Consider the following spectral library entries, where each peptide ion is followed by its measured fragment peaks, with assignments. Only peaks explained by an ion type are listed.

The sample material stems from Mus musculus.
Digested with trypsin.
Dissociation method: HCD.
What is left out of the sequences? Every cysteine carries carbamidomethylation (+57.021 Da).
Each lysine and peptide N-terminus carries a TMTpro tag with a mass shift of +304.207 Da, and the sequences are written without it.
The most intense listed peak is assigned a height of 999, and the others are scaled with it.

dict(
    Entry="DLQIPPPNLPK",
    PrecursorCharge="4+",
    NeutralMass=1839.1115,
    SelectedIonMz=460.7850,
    mz_values=np.array([167.118, 195.113, 212.103, 274.690, 305.215, 309.156, 325.187, 406.209, 420.242, 422.240, 436.782, 451.320, 485.307, 505.331, 519.293, 533.326, 548.373, 633.390, 661.383, 661.458, 746.474, 774.468, 872.554, 969.606]),
    intensity_values=np.array([43, 69, 150, 410, 35, 158, 53, 331, 331, 64, 29, 316, 320, 28, 135, 284, 768, 85, 999, 33, 73, 452, 103, 26]),
    annotation=["int. PP-CO", "int. PP", "int. PN", "y2++", "intact tag", "int. PPN", "int. PNL", "int. PPPN", "b1+", "int. PPNL", "y5++", "y1+", "y6++", "a2+", "int. PPPNL", "b2+", "y2+", "a3+", "b3+", "y3+", "a4+", "b4+", "y5+", "y6+"]
)
Probability: 99%

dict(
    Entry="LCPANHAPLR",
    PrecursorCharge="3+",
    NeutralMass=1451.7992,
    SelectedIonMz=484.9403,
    mz_values=np.array([175.119, 305.214, 385.256, 418.299, 456.293, 578.330, 593.353, 707.395, 860.463, 875.485]),
    intensity_values=np.array([999, 233, 532, 600, 574, 848, 355, 407, 358, 298]),
    annotation=["y1+", "intact tag", "y3+", "b1+", "y4+", "b2+", "y5+", "y6+", "b5+", "y8+"]
)
Probability: 99%